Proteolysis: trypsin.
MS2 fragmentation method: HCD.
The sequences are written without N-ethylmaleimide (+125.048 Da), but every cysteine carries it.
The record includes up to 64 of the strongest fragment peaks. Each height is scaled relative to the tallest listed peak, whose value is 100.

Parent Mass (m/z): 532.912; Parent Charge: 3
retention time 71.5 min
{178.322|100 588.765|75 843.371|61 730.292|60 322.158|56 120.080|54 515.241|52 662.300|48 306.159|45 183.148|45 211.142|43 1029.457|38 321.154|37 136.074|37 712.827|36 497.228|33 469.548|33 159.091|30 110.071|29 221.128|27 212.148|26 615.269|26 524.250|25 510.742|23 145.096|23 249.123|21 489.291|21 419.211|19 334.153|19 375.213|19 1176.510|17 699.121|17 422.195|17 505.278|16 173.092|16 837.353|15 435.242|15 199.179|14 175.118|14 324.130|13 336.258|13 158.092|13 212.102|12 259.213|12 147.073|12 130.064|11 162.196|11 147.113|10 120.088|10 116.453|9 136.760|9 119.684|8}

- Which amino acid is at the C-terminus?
  Arginine, written R.

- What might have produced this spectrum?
  ATTFFWIDGHDMR
Reliability: 99%

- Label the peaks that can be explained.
  588.765: y9 2+, 843.371: y7, 730.292: y6, 120.080: imm(F), 662.300: y10 2+, 306.159: y2, 1029.457: y8, 712.827: y11 2+, 159.091: imm(W), 110.071: imm(H), 221.128: int TF-CO, 615.269: y5, 145.096: a2, 249.123: int TF, 334.153: int FW, 1176.510: y9, 422.195: y7 2+, 173.092: b2, 175.118: y1, 158.092: y1-NH3

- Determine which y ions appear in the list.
  y1, y2, y5, y6, y7, y8, y9, y10 and y11.